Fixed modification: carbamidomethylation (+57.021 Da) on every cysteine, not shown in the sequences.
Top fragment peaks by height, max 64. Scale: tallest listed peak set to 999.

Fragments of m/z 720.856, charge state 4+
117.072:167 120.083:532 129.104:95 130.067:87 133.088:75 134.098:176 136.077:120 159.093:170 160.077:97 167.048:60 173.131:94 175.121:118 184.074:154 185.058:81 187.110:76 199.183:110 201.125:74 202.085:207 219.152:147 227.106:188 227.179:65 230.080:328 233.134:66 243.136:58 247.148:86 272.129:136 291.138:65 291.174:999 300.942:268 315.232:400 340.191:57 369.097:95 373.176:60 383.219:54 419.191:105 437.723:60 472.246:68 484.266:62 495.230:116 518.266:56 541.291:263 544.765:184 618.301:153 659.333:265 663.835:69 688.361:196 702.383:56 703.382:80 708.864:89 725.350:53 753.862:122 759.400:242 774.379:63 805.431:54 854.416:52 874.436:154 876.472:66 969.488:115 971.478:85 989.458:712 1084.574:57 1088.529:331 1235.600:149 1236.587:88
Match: NDPELGKYWASLGDVFVN[+0.9840]DAFGTAHR (90%)
Modifications: deamidation on N18
Cleavages seen: 13 of 25
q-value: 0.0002
Precursor neutral mass: 2879.395 Da
Peak identities:
* 120.083 = Imm-F
* 136.077 = Imm-Y
* 159.093 = Imm-W
* 173.131 = internal-SL-CO
* 175.121 = y1
* 201.125 = internal-SL
* 202.085 = a2
* 219.152 = internal-VF-CO
* 227.106 = internal-PE
* 230.080 = b2
* 243.136 = internal-EL
* 247.148 = internal-VF
* 272.129 = internal-GDV
* 340.191 = internal-PEL
* 373.176 = internal-SLGD
* 383.219 = y3
* 484.266 = y4
* 495.230 = y9++
* 541.291 = y5
* 544.765 = y10++
* 618.301 = y11++
* 688.361 = y6
* 725.350 = y13++
* 753.862 = y14++
* 759.400 = y7
* 874.436 = y8
* 989.458 = y9
* 1088.529 = y10
* 1235.600 = y11

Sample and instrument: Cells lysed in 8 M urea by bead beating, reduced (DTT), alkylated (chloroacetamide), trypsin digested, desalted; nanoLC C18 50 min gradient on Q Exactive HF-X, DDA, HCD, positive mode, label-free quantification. The sample: material: bacterial cells; medium: meat simulation medium; time: exponential growth phase. The proteins were cleaved with trypsin. Acquisition details: instrument Q Exactive HF-X, fragmentation HCD.